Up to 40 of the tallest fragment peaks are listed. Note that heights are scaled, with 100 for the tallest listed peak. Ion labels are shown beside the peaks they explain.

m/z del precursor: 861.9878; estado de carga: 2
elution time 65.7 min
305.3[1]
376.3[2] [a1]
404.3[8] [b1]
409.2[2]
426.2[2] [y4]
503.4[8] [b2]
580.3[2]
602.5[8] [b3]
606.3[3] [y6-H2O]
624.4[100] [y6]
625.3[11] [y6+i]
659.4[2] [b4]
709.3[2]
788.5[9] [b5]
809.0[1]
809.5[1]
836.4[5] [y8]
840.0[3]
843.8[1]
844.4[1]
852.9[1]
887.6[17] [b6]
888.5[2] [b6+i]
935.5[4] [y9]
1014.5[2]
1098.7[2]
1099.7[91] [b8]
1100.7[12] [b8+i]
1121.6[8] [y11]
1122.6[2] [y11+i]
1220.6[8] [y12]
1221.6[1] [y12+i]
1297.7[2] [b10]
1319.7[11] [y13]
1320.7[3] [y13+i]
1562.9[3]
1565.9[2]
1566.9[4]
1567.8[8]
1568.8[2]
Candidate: (tmtpro)-VVVGEVPDPTPGPR, probability 0.99
PTMs: a TMTpro tag on the N-terminus; Calculated monoisotopic mass: 1721.9637 Da; Precursor mass error: -1.5 ppm; Intensity explained: 89%; Backbone bonds with an ion: 8 of 13; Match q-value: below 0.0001; Protein match: 2-deoxy-scyllo-inosamine dehydrogenase (KY5_1812, A0A291Q4W5); Position in protein: 12-25; Organism: Streptomyces formicae

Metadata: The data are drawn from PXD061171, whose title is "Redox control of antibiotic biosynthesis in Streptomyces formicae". Taxonomy: Streptomyces formicae. Experimental condition: material: whole-cell biomass; medium: SFM agar; time: 5 days growth. Protein cleavage by trypsin. These are CID spectra acquired on Orbitrap Eclipse. Expect fragment mass errors of up to 0.5 m/z.